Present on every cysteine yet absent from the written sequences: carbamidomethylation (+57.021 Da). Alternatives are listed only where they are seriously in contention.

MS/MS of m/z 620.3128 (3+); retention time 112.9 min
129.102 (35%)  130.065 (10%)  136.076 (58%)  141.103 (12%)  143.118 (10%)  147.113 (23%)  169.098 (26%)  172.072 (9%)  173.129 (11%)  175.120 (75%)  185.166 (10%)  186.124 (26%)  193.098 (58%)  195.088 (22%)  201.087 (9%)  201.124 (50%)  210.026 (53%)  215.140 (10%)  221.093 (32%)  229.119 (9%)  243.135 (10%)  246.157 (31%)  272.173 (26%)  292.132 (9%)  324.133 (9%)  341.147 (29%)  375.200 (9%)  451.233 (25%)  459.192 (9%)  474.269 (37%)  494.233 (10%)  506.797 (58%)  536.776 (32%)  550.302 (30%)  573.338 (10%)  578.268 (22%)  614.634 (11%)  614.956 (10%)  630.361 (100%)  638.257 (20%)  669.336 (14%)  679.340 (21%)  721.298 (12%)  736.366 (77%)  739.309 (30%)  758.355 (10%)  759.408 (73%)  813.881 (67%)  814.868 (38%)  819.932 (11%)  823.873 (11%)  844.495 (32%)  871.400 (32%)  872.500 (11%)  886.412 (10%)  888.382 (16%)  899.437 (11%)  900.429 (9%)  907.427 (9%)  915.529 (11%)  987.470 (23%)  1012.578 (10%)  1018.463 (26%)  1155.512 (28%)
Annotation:
| m/z | ion |
|---|---|
| 175.120 | y1 +R |
| 246.157 | y2 +A |
| 375.200 | y3 +E |
| 474.269 | y4 +V |
| 573.338 | y5 +V |
| 630.361 | y6 +G |
| 759.408 | y7 +E |
| 872.500 | y8 +L |
| 819.932 | y15 2+ |
| 221.093 | b2 +GY |
| 292.132 | b3 +A |
| 888.382 | b8 |
| 987.470 | b9 +V |
| 494.233 | b9 2+ |
| 193.098 | a2 |
| 614.634 | prec-NH3 3+ |
| 136.076 | imm(Y) |
Matches:
* GYASHEKDVLEGVVEAR (99%)
Chemical formula: C80H127N23O28; Precursor mass error: -3.0 ppm; Intensity explained: 35%; Cleavages seen: 11 of 16; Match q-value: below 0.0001; Neutral mass: 1857.917 Da

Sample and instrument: The peptides result from digestion with trypsin. These spectra were measured on Q Exactive.